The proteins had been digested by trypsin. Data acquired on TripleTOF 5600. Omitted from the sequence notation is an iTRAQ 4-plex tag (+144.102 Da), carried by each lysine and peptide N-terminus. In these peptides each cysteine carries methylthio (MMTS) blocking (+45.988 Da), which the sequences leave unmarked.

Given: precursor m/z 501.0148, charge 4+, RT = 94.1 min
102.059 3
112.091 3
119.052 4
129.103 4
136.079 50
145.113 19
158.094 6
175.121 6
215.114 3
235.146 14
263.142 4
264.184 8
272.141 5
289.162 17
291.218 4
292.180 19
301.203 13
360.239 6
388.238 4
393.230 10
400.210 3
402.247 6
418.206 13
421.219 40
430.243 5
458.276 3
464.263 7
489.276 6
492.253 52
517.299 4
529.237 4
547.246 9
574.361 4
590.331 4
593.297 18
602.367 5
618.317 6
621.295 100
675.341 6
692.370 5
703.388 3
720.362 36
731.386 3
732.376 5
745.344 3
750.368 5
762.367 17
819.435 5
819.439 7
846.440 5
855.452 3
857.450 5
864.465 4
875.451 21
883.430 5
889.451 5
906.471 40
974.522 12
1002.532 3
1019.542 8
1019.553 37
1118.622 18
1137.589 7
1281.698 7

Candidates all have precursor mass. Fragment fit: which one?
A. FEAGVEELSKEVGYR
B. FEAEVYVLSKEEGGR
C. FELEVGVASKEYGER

Pick B, FEAEVYVLSKEEGGR. Matches (b and y ions) = 5 for A, 16 for B and 5 for C.

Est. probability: 99%
Peak assignments: 136.08 -> imm(Y), 158.09 -> y1-NH3, 175.12 -> y1, 215.11 -> y2-NH3, 264.18 -> a1, 272.14 -> y3-NH3, 289.16 -> y3, 292.18 -> b1, 393.23 -> a2, 402.25 -> int. KE, 418.21 -> y4, 421.22 -> b2, 464.26 -> a3, 489.28 -> int. SKE, 492.25 -> b3, 529.24 -> y5-H2O, 547.25 -> y5, 618.32 -> int. SKEE, 621.30 -> b4, 692.37 -> a5, 720.36 -> b5, 819.44 -> y6, 846.44 -> y14-H2O^2+, 855.45 -> y14^2+, 883.43 -> b6, 889.45 -> y7-NH3, 906.47 -> y7, 1002.53 -> y8-NH3, 1019.55 -> y8, 1118.62 -> y9, 1281.70 -> y10